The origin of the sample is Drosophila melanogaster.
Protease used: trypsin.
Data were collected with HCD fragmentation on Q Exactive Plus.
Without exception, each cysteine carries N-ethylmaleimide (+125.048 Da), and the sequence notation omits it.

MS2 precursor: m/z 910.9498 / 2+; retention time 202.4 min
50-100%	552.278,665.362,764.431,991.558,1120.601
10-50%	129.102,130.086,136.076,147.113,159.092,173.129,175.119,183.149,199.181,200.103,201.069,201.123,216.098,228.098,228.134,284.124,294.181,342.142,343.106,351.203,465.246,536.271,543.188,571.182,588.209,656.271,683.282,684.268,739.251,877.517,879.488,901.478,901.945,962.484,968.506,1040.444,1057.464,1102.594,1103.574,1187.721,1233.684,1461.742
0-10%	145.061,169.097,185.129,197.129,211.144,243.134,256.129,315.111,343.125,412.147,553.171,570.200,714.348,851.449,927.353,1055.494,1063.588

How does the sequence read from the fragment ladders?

For precursor m/z 910.9498 and charge 2+: neutral mass 1819.885 Da.

Starting from water plus a proton (19.018), the y series reads from the C-terminus:
y1 147.113: +128.095 = K
y2 294.181: +147.068 = F
y3 351.203: +57.022 = G
y4 465.246: +114.043 = N
y5 552.278: +87.032 = S
y6 665.362: +113.084 = L/I
y7 764.431: +99.069 = V
y8 877.517: +113.086 = L/I
y9 991.558: +114.041 = N
y10 1120.601: +129.043 = E
y11 1233.684: +113.083 = L/I
y12 1461.742: +228.058 = C(+125.05)
Going from the last y ion to the whole peptide (MH+): 359.15 = an unresolved gap

b ions in order from the N-terminus, measured from a proton (1.007):
b2 145.061: +144.054 = maybe G + S; order not shown
b? 588.209: +443.148 = an unresolved gap
b? 1057.464: +469.255 = an unresolved gap

The complement of y 1461.742 lies 215.10 from b 145.061: maybe N + T, or Q + S; order not shown

What the steps support is <144.054><215.10>CLENLVLSNGFK; they leave the rest open. L is written for L/I.

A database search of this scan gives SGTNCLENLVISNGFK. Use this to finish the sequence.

The gap of 144.054 is SG, calculated 144.053.
The gap of 215.10 is TN, calculated 215.091.
The whole peptide comes to 1819.877 Da, against 1819.885 measured.

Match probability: 99%
Explained peaks: y(1)-H2O 129.102; y(1)-NH3 130.086; b(2) 145.061; y(1) 147.113; int. IS-CO 173.129; int. IS 201.123; int. TN 216.098; b(3)-H2O 228.098; int. NL 228.134; int. LE 243.134; y(2) 294.181; int. NC-CO 315.111; b(4)-H2O 342.142; int. NC 343.106; b(4)-NH3 343.125; y(3) 351.203; y(4) 465.246; y(5) 552.278; b(5)-H2O 570.200; b(5)-NH3 571.182; b(5) 588.209; y(6) 665.362; b(6)-H2O 683.282; b(6)-NH3 684.268; y(7) 764.431; y(8) 877.517; precursor-H2O++ 901.945; b(8)-NH3 927.353; y(9) 991.558; b(9)-NH3 1040.444; b(9) 1057.464; y(10)-H2O 1102.594; y(10)-NH3 1103.574; y(10) 1120.601; y(11) 1233.684; y(12) 1461.742